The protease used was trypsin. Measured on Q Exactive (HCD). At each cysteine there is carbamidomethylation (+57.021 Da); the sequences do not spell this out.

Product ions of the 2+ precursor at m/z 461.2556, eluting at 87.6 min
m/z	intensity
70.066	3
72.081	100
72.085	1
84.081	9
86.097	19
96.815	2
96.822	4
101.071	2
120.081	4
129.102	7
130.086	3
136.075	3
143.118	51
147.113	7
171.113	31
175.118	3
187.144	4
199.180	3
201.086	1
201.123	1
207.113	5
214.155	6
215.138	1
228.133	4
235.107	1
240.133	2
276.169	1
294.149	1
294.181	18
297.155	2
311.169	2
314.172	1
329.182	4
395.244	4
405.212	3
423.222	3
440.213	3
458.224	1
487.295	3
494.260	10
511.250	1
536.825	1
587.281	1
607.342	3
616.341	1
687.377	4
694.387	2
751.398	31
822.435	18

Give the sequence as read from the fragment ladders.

The precursor appears at m/z 461.2556 with charge 2+; its neutral mass is 920.497 Da.

y-ion series, C-terminus onward, starting at 19.018 (water plus a proton):
y1 147.113: +128.095 = K
y2 294.181: +147.068 = F
y3 423.222: +129.041 = E
y4 494.260: +71.038 = A
y5 607.342: +113.082 = L/I
y7 751.398: +144.056 = perhaps G + S (order unknown)
y8 822.435: +71.037 = A
Whole peptide (MH+) minus the last y ion: 99.07 = V

b ladder, starting at 1.007 for a proton, read from the N-terminus:
b2 171.113: +170.106 = perhaps A + V, or G + L/I (order unknown)
b3 228.133: +57.020 = G

Joining the ladders at b 228.133 and y 607.342: 87.04 = S

The assignment is VAGSIAEFK, and calculation gives its mass as 920.497 Da. The mass differences alone cannot distinguish L from I.

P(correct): 99%
What each peak is: immonium V 72.081 | immonium K-NH3 84.081 | immonium L/I 86.097 | immonium F 120.081 | y1-H2O 129.102 | y1-NH3 130.086 | a2 143.118 | y1 147.113 | b2 171.113 | int(AE) 201.086 | int(SI) 201.123 | b3 228.133 | y2-H2O 276.169 | y2 294.181 | b4-H2O 297.155 | int(IAE) 314.172 | int(AGSI) 329.182 | y3-H2O 405.212 | y3 423.222 | y4 494.260 | y5 607.342 | y7 751.398 | y8 822.435